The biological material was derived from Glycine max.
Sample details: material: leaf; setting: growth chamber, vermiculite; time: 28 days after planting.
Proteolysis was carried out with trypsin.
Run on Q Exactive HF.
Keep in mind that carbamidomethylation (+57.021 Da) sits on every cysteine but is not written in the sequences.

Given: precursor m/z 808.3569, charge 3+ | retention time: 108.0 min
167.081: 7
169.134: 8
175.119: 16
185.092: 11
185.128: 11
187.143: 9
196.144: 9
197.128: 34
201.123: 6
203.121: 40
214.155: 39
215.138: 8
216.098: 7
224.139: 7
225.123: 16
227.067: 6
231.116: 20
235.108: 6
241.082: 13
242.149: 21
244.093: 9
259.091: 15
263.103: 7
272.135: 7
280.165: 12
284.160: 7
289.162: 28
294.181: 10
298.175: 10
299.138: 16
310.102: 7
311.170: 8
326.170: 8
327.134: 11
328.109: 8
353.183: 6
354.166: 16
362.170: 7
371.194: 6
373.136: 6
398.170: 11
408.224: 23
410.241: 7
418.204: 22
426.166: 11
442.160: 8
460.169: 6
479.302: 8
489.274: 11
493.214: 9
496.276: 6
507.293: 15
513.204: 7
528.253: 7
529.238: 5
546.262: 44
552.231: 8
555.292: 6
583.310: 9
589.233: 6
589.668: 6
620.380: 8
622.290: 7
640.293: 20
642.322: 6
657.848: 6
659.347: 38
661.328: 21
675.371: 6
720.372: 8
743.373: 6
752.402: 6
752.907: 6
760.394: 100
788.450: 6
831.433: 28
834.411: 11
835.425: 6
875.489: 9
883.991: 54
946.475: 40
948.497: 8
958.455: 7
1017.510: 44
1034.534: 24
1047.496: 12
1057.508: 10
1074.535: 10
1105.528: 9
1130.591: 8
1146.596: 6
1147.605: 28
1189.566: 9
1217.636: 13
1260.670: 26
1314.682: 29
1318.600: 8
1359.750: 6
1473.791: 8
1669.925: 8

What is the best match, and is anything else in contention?
MVFDYYASGAEDQWTLQENR (99%)

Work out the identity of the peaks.
175.119 y1+; 203.121 a2+; 216.098 internal ASG; 231.116 b2+; 272.135 y2-NH3+; 289.162 y2+; 353.183 internal LQE-H2O; 362.170 internal VFD; 371.194 internal LQE; 373.136 internal EDQ; 398.170 internal YYA; 418.204 y3+; 426.166 internal FDY; 442.160 internal DYY; 493.214 b4+; 528.253 y4-H2O+; 529.238 y4-NH3+; 546.262 y4+; 589.233 internal FDYY; 642.322 y5-NH3+; 659.347 y5+; 743.373 y6-NH3+; 760.394 y6+; 946.475 y7+; 1057.508 y8-NH3+; 1074.535 y8+; 1189.566 y9+; 1318.600 y10+

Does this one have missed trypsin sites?
Missed sites: 0.